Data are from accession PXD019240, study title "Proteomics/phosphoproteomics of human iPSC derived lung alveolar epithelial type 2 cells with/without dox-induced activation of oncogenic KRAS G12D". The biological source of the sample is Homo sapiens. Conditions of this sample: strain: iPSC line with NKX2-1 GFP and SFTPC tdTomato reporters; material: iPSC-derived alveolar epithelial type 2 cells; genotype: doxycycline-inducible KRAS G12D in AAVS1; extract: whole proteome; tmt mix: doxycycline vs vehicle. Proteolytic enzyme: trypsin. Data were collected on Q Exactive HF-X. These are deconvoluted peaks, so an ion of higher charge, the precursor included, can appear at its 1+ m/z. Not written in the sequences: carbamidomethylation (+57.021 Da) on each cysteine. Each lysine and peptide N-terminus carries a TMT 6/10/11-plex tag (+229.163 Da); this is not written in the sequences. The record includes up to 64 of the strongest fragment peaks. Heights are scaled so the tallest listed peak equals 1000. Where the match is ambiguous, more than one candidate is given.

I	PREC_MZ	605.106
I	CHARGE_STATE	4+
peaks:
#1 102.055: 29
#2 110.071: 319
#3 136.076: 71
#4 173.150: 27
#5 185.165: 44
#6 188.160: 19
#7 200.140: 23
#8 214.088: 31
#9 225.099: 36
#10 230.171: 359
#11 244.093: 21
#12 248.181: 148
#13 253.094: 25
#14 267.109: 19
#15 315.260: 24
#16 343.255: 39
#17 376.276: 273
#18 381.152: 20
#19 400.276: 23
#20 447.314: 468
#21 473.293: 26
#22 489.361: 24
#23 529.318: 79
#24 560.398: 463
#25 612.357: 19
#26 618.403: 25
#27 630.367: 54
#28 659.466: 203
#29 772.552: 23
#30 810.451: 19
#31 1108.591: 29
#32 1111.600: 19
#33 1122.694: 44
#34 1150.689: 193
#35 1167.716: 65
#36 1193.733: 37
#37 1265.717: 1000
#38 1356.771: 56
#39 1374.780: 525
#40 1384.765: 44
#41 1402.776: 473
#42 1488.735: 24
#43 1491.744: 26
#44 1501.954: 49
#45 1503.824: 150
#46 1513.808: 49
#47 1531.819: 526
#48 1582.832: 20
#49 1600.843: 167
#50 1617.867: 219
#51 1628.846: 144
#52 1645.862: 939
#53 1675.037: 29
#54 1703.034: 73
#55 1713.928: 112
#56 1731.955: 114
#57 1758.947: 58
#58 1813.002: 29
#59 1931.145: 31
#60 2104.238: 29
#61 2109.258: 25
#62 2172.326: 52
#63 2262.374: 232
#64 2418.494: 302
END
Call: LGETYKDHENIVIAK, near certain
PTMs: only the fixed ones
Elemental formula: C101[13C]12H184N23[15N]3O31
Calculated mass: 2416.3934 Da
Cleavages seen: 13 of 14
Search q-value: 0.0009
Source protein: Protein disulfide-isomerase (P4HB, P07237)
Species: Homo sapiens
Neutral mass: 2416.395 Da
Order not fixed by the main ion series: Y5-K6
Peak labels: 102.06 is Imm-E, 110.07 is Imm-H, 136.08 is Imm-Y, 225.10 is internal DH-28, 230.17 is whole tag, 244.09 is internal EN, 253.09 is internal DH, 267.11 is internal HE, 315.26 is a1, 343.26 is b1, 376.28 is y1, 381.15 is internal HEN, 400.28 is b2, 447.31 is y2, 473.29 is internal KD, 529.32 is b3, 560.40 is y3, 612.36 is b4-18, 630.37 is b4, 659.47 is y4, 772.55 is y5, 1122.69 is a6, 1150.69 is b6, 1265.72 is b7, 1374.78 is a8, 1384.77 is b8-18, 1402.78 is b8, 1503.82 is a9, 1513.81 is b9-18, 1531.82 is b9, 1617.87 is a10, 1628.85 is b10-17, 1645.86 is b10, 1758.95 is b11